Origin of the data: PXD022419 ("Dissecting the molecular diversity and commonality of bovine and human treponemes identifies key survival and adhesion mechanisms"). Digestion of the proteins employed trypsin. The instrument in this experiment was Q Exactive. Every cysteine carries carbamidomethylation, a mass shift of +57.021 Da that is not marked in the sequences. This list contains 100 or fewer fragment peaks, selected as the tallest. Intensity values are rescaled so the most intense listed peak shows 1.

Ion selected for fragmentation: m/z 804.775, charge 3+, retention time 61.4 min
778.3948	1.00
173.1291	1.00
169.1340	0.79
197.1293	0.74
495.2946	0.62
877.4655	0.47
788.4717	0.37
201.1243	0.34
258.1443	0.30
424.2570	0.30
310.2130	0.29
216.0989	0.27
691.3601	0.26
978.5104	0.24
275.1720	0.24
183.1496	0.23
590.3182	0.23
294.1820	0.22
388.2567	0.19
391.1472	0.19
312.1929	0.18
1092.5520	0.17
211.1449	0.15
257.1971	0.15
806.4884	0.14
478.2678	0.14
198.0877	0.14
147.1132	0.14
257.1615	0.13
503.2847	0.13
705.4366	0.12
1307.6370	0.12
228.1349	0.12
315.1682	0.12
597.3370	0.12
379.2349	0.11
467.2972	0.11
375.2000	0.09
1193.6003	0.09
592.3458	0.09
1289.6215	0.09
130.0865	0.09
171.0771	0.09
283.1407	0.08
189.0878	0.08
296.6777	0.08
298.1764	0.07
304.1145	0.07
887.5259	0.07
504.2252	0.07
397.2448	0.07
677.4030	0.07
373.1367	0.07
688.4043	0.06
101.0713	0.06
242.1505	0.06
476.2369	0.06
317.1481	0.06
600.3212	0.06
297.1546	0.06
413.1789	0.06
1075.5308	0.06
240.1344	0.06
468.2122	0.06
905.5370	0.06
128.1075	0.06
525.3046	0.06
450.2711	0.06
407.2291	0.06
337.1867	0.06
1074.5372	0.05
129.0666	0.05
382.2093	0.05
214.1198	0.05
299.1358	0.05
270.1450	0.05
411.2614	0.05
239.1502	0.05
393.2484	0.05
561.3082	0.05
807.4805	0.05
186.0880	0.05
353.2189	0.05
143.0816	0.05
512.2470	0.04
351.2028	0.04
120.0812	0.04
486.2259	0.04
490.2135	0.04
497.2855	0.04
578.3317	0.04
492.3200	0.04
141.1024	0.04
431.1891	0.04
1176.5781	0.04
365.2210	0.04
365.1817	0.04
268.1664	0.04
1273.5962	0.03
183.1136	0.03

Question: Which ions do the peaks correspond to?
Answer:
y1 147.1132
y2 275.1720
y3 388.2567
y4 503.2847
y5 590.3182
y6 691.3601
y7 778.3948
y8 877.4655
y9 978.5104
y10 1092.5520
y11 1193.6003
y12 1307.6370
b2 201.1243
b3 298.1764
b4 397.2448
b9 905.5370
y1-NH3 130.0865
y2-H2O 257.1615
y2-NH3 258.1443
y10-H2O 1074.5372
y10-NH3 1075.5308
y11-NH3 1176.5781
y12-H2O 1289.6215
b2-H2O 183.1136
b4-H2O 379.2349
b5-H2O 492.3200
b7-H2O 677.4030
b9-H2O 887.5259
a2 173.1291
PV-CO internal 169.1340
ST-H2O internal 171.0771
IP-CO internal 183.1496
NA internal 186.0880
ST internal 189.0878
PV internal 197.1293
NT-H2O internal 198.0877
IP internal 211.1449
VN internal 214.1198
NT internal 216.0989
LN internal 228.1349
IQ internal 242.1505
NAP internal 283.1407
PIT-H2O internal 294.1820
TVN-H2O internal 297.1546
TNT-H2O internal 299.1358
TSD internal 304.1145
IPV internal 310.2130
PIT internal 312.1929
TVN internal 315.1682
TNT internal 317.1481
STSD internal 391.1472
PITV internal 411.2614
PVLN internal 424.2570
NTNT internal 431.1891
PVLNA internal 495.2946
PITVN internal 525.3046
PVLNAP internal 592.3458
imm. Q 101.0713

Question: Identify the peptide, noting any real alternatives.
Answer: SIPVLNAPITVNTNTVSTSDIQK 99%

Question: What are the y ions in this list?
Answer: y1, y2, y3, y4, y5, y6, y7, y8, y9, y10, y11 and y12.

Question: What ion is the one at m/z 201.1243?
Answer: The signal at m/z 201.1243 corresponds to b2, namely the first 2 residues (SI), charge 1+.

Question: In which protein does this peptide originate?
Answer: Phosphate/phosphite/phosphonate ABC transporter, periplasmic binding protein (HMPREF9195_00024, A0AA87TFY4, Treponema medium), residues 276 to 298.